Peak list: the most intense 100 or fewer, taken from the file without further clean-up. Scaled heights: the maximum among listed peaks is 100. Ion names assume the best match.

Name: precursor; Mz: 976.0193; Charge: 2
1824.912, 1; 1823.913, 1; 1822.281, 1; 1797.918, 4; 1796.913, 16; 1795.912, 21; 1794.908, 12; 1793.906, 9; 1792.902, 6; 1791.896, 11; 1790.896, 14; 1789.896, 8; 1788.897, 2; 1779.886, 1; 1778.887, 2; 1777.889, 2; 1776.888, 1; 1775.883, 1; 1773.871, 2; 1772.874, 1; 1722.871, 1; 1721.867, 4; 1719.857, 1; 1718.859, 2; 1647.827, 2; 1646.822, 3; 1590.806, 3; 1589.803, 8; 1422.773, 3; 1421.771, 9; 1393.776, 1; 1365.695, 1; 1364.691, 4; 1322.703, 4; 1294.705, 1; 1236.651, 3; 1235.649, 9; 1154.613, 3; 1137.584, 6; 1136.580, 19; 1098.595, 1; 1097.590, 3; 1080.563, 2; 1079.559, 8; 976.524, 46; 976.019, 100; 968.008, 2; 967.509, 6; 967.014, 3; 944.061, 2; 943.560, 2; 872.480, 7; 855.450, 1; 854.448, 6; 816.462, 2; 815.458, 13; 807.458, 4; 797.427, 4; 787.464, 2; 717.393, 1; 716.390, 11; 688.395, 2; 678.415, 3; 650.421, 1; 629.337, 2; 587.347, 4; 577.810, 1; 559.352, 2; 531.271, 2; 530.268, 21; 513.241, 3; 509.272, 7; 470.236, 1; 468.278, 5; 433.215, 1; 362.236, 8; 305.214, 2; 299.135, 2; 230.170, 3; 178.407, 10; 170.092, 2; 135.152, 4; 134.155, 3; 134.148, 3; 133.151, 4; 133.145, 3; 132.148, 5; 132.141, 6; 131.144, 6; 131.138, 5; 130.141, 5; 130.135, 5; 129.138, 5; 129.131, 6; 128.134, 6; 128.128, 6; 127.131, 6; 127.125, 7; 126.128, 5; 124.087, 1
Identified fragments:
* 433.22 = y5
* 530.27 = y6
* 629.34 = y7
* 797.43 = y9
* 854.45 = y10
* 1079.56 = y12
* 1136.58 = y13
* 1235.65 = y14
* 1364.69 = y15
* 1589.80 = y17
* 362.24 = b1
* 587.35 = b3
* 716.39 = b4
* 815.46 = b5
* 872.48 = b6
* 1097.59 = b8
* 1154.61 = b9
* 1322.70 = b11
* 1421.77 = b12
* 513.24 = y6-NH3
* 559.35 = a3
* 688.40 = a4
* 787.46 = a5
* 1294.71 = a11
* 1393.78 = a12
* 967.01 = p-H2O^2
* 967.51 = p-NH3^2
* 976.02 = p^2
* 299.14 = internal PSGG
* 509.27 = internal PAVPSG
* 305.21 = tag ion
* 126.13 = reporter
* 127.13 = reporter
* 127.13 = reporter
* 128.13 = reporter
* 128.13 = reporter
* 129.13 = reporter
* 129.14 = reporter
* 130.14 = reporter
* 130.14 = reporter
* 131.14 = reporter
* 131.14 = reporter
* 132.14 = reporter
* 132.15 = reporter
* 133.15 = reporter
* 133.15 = reporter
* 134.15 = reporter
* 134.16 = reporter
* 135.15 = reporter
* 531.27 = y6 isotope
* 717.39 = b4 isotope
* 816.46 = b5 isotope
* 855.45 = y10 isotope
* 968.01 = p-NH3^2 isotope
* 976.52 = p^2 isotope
* 1080.56 = y12 isotope
* 1098.60 = b8 isotope
* 1137.58 = y13 isotope
* 1236.65 = y14 isotope
* 1365.70 = y15 isotope
* 1422.77 = b12 isotope
* 1590.81 = y17 isotope
Best match: (+304.21)-GPQEVGPQGPAVPSGGGR
Reliability: near certain
Close rivals: -
Elemental formula: C77[13C]7H136N24[15N]2O27 | Calculated monoisotopic mass: 1950.0244 Da | Intensity explained: 72% | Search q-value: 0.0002 | Protein: Chromosome transmission fidelity protein 18 homolog (CHTF18, Q8WVB6) | Protein positions: 456-473 | Measured neutral mass: 1950.024 Da

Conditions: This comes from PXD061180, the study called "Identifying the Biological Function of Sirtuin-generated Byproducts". Sample organism: Homo sapiens. Conditions of this sample: strain: HCT116; material: cell lysate; extract: soluble fraction after 48-58 °C heat gradient; multiplexed treatments: water control, O-acetyl-ADP-ribose, ADP-ribose, nicotinamide, NAD, AMP (1 mM each). Peptides were generated by digestion with trypsin. Measured on Orbitrap Fusion Lumos (HCD).